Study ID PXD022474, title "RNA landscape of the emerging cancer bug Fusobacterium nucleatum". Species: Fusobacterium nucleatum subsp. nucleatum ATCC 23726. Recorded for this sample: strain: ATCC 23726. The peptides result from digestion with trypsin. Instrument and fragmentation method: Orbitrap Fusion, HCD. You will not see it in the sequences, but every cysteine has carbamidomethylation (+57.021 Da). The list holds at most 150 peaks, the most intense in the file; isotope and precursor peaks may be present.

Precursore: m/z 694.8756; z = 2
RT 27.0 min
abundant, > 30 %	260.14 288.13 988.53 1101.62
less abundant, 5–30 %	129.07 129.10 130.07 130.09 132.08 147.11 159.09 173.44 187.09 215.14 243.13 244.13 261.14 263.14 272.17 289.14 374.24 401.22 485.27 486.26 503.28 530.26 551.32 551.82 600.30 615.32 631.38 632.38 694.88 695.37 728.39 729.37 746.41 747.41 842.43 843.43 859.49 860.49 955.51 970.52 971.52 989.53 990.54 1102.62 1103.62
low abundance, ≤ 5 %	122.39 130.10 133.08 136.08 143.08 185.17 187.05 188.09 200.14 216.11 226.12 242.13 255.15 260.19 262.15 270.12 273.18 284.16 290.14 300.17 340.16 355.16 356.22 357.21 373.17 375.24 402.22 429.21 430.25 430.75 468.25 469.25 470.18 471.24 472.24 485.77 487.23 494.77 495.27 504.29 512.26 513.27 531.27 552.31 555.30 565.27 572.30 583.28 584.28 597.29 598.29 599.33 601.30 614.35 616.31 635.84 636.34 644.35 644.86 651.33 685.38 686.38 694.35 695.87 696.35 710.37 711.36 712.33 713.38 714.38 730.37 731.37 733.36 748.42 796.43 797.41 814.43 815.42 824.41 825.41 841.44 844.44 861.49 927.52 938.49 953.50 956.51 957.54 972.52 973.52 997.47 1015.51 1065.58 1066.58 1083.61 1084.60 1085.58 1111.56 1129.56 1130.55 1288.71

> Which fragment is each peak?
y1 = 147.11, y3 = 374.24, y4 = 503.28, y5 = 631.38, y6 = 746.41, y7 = 859.49, y7²⁺ = 430.25, y8 = 988.53, y8²⁺ = 494.77, y9 = 1101.62, y9²⁺ = 551.32, y10²⁺ = 644.35, b2 = 288.13, b3 = 401.22, b4 = 530.26, b8 = 1015.51, b9 = 1129.56, y1-H2O = 129.10, y1-NH3 = 130.09, y4-H2O = 485.27, y4-NH3 = 486.26, y5-NH3 = 614.35, y8-H2O = 970.52, y8-H2O²⁺ = 485.77, y9-H2O = 1083.61, y9-NH3 = 1084.60, y10-NH3²⁺ = 635.84, b2-H2O = 270.12, b4-H2O = 512.26, a2 = 260.14, p²⁺ = 694.88, IE-CO internal = 215.14, IE internal = 243.13, DK internal = 244.13, WI-CO internal = 272.17, WI internal = 300.17, DKE-H2O internal = 355.16, IEI internal = 356.22, DKE internal = 373.17, WIE internal = 429.21, imm. W = 159.09, y1-H2O 13C = 130.10, a2 13C = 261.14, a2 13C2 = 262.15, WI-CO internal 13C = 273.18, b2 13C = 289.14, b2 13C2 = 290.14, y3 13C = 375.24, b3 13C = 402.22, y7²⁺ 13C = 430.75, y8²⁺ 13C = 495.27, b4 13C = 531.27, y9²⁺ 13C = 551.82, y9²⁺ 13C2 = 552.31, y5 13C = 632.38, y10²⁺ 13C = 644.86, y6 13C = 747.41, y6 13C2 = 748.42, y7 13C = 860.49, y7 13C2 = 861.49, y8 13C = 989.53, y8 13C2 = 990.54, y9 13C = 1102.62, y9 13C2 = 1103.62

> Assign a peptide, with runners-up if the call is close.
1. TWIEIDKENLK	0.99

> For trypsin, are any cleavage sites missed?
The sequence shows 1: after K7.

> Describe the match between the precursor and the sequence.
Theoretical m/z = 694.8746, thus error = +1.4 ppm.

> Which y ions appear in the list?
y1, y3, y4, y5, y6, y7, y8, y9 and y10.